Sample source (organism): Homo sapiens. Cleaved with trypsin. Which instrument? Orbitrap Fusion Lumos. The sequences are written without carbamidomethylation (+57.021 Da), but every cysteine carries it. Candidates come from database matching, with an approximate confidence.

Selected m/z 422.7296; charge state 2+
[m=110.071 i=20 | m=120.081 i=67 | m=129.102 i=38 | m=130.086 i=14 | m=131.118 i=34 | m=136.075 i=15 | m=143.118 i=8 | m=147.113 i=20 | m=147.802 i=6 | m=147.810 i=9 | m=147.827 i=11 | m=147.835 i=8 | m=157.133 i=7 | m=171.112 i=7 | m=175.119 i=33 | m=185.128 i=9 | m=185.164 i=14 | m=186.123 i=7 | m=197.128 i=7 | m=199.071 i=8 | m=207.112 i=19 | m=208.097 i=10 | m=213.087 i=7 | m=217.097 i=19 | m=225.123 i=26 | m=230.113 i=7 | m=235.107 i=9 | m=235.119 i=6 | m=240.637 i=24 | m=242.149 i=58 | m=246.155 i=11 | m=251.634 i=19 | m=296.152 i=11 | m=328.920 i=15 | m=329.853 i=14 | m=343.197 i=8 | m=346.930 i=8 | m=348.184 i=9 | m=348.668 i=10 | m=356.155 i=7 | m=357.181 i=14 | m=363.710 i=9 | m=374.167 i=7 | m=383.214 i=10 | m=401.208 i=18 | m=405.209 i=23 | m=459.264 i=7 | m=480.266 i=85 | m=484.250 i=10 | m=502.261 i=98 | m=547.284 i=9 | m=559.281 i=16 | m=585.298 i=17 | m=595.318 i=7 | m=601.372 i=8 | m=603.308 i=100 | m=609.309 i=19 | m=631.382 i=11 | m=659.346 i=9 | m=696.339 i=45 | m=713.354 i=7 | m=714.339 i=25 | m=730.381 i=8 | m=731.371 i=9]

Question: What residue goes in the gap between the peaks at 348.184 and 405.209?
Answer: Here the gap is 57.025, a match for glycine (G) with its residue mass of 57.021.

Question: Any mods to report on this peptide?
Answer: None.

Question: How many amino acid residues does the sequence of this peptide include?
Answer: A total of 9 residues.

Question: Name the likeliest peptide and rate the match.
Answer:
  LQTPGGGSK	confident, 99%

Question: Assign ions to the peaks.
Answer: 147.113 -> y1 | 348.184 -> y4 | 405.209 -> y5 | 502.261 -> y6 | 251.634 -> y6++ | 603.308 -> y7 | 731.371 -> y8 | 242.149 -> b2 | 343.197 -> b3 | 129.102 -> y1-H2O | 130.086 -> y1-NH3 | 484.250 -> y6-H2O | 585.298 -> y7-H2O | 713.354 -> y8-H2O | 714.339 -> y8-NH3 | 357.181 -> y8-H2O++ | 225.123 -> b2-NH3 | 356.155 -> int PGGGS